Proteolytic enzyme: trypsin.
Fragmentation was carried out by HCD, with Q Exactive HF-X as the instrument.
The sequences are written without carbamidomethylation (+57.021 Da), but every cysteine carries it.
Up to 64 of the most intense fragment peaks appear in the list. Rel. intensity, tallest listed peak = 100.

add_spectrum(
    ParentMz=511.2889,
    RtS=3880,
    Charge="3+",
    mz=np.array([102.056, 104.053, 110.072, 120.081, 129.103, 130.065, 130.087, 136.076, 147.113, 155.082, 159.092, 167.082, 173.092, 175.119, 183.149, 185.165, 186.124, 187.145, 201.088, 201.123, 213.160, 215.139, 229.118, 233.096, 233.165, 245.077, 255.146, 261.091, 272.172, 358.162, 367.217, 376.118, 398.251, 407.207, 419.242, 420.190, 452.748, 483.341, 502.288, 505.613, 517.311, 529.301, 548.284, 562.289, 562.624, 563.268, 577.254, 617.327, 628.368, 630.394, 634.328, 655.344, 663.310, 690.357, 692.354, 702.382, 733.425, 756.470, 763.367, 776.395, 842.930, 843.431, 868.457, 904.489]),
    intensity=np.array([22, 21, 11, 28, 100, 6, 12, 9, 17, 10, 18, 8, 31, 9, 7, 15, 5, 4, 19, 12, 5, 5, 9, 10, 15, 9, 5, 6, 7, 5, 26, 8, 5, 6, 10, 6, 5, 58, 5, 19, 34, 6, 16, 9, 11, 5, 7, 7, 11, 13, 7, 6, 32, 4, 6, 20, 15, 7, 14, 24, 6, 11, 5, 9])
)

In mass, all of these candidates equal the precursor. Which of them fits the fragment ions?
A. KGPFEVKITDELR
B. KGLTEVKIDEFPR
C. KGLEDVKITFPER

B

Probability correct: 0.99
Identified fragments:
- y5, 663.310
- imm(F), 120.081
- y6, 776.395
- imm(E), 102.056
- y12^2, 702.382
- parent-NH3^3, 505.613
- y4, 548.284
- b6, 628.368
- y3, 419.242
- y1, 175.119
- y7, 904.489
- y10^2, 617.327
- b7, 756.470
- y2, 272.172
- b5, 529.301
- y7^2, 452.748
- b2, 186.124
- internal IDE, 358.162
- y8^2, 502.288
- y2-NH3, 255.146